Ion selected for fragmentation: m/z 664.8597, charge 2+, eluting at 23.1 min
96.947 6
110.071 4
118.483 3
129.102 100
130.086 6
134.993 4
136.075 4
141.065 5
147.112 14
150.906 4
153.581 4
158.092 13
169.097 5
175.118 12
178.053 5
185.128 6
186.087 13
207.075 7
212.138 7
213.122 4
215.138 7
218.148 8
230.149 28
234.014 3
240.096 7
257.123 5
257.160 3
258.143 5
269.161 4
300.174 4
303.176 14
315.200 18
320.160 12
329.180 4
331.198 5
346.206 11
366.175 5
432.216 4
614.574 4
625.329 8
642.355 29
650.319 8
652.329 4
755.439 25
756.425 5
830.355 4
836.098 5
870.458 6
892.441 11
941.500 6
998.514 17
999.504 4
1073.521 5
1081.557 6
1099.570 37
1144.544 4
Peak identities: 158.09 y1-NH3, 175.12 y1, 212.14 b2-H2O, 213.12 b2-NH3, 230.15 b2, 303.18 y2, 331.20 b3, 432.22 y3, 625.33 y5-NH3, 642.36 y5, 755.44 y6, 870.46 y7, 941.50 y8, 998.51 y9, 1081.56 y10-H2O, 1099.57 y10
Peptide candidates: {"TKTGADIPIEQR": "99%"}
Chemical formula: C56H97N17O20
Monoisotopic mass: 1327.7096 Da
Precursor error: -3.6 ppm
Bonds covered: 9 of 11
Precursor neutral mass: 1327.705 Da

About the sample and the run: Taxon: Nitrospira moscoviensis. Sample details: run type: fraction series; strain: M-1; genome: NZ_CP011801.1; material: cells; medium: NOB mineral salts medium with nitrite; setting: membrane bioreactor, steady state; extract: soluble protein fraction, high pH reversed-phase fractionated; fraction: high pH fraction 2. The digesting enzyme was trypsin. Recorded on Q Exactive.